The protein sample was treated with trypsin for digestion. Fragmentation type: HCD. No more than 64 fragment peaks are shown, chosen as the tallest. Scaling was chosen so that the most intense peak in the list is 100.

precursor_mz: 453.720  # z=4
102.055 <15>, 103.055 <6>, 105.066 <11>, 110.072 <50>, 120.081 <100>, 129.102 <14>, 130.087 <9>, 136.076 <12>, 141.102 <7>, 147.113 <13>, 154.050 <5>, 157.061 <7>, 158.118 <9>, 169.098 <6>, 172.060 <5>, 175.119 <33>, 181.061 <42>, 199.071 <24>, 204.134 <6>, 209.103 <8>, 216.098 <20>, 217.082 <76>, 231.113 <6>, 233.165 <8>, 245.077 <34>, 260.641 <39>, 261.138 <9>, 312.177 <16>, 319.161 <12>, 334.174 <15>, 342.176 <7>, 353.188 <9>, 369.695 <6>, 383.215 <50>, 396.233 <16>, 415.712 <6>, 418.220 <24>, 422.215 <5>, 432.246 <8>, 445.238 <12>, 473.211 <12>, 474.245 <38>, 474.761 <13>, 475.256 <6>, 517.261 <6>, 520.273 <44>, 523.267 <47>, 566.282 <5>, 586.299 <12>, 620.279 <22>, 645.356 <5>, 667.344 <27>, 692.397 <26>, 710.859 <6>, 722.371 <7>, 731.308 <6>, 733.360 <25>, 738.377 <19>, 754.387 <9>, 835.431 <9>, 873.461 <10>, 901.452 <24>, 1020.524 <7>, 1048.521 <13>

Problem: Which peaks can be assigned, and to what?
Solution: 175.119 [y1]; 312.177 [y2]; 383.215 [y3]; 520.273 [y4]; 260.641 [y4++]; 667.344 [y5]; 334.174 [y5++]; 738.377 [y6]; 369.695 [y6++]; 835.431 [y7]; 418.220 [y7++]; 474.761 [y8++]; 445.238 [y12+++]; 710.859 [y13++]; 474.245 [y13+++]; 523.267 [y14+++]; 566.282 [y15+++]; 245.077 [b2]; 731.308 [b7-H2O]; 217.082 [a2]; 141.102 [int(PA-CO)]; 169.098 [int(PA)]; 209.103 [int(HA)]; 102.055 [imm E]; 110.072 [imm H]; 120.081 [imm F]

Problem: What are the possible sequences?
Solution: {"DEFSGRGDLPAFHAHR": 0.99}

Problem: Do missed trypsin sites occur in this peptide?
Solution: 1 (after R6).

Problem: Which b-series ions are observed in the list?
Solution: b2.

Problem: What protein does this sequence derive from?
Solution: Cytochrome P450 2E1 (CYP2E1, P05181), residues 95 to 110.

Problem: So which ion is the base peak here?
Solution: m/z: 120.081 | Ion: imm F | Description: the immonium ion of phenylalanine